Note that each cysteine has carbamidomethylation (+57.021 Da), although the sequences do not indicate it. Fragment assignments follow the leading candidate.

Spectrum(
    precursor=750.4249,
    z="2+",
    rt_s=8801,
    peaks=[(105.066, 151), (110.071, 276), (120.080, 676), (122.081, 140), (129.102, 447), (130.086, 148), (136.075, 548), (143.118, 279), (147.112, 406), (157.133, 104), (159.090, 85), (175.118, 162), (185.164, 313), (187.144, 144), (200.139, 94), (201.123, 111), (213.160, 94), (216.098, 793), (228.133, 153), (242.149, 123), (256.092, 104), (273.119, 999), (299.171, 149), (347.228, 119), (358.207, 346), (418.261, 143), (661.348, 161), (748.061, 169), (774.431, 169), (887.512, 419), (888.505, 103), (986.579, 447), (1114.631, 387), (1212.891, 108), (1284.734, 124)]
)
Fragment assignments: 147.112 y1 | 347.228 y3 | 418.261 y4 | 661.348 y6 | 774.431 y7 | 887.512 y8 | 986.579 y9 | 1114.631 y10 | 1284.734 y12 | 216.098 b2 | 273.119 b3 | 129.102 y1-H2O | 130.086 y1-NH3 | 256.092 b3-NH3 | 185.164 int VI-CO | 200.139 int QV-CO | 201.123 int SL | 213.160 int VI | 228.133 int QV | 242.149 int IQ | 299.171 int QGI
Interpretation: SQGIQVILNEASLK (firm)
Modified residues: none
Molecular formula: C65H114N18O22
Calculated mass: 1498.8355 Da
Precursor mass error: -0.2 ppm
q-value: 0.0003

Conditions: The sample: organism: marine phytoplankton community (marine metagenome); material: seawater particulate biomass on GFF filter; setting: coastal Antarctic surface ocean, shipboard incubation; treatment: zinc. Digestion protease: trypsin. The mass spectrometer was Orbitrap Fusion.